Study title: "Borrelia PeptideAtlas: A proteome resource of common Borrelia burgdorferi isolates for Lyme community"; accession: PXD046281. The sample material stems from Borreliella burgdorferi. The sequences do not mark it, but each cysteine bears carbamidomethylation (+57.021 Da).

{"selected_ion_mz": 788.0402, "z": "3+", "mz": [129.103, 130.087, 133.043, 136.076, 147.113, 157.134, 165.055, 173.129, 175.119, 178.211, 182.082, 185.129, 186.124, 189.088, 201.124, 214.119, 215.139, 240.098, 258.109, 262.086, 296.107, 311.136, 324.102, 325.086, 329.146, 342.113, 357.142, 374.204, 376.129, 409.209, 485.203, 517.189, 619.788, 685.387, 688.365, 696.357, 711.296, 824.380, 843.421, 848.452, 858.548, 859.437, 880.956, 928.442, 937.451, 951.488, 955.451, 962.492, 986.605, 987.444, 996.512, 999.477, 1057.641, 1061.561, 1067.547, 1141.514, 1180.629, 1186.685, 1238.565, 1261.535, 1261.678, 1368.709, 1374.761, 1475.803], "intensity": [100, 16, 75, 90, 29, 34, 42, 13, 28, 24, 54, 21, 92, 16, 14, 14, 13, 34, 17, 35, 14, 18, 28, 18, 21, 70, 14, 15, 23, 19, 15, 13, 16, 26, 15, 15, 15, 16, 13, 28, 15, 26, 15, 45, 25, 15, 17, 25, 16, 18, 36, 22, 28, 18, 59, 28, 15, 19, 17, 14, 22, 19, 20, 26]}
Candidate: M(ox)NNIGMSTESTIAHDEVEVIR [99%]
Explained intensity: 17%
Bonds covered: 9 of 20
Neutral mass: 2361.099 Da
Residues the ladder does not order: M1-N2, G5-M6, S7-E9, S10-T11, H14-I20
Peaks accounted for: 175.119 y1, 262.086 b2, 376.129 b3, 843.421 y15 2+, 928.442 y17-H2O 2+, 937.451 y17 2+, 996.512 y8, 1067.547 y9, 1180.629 y10, 1368.709 y12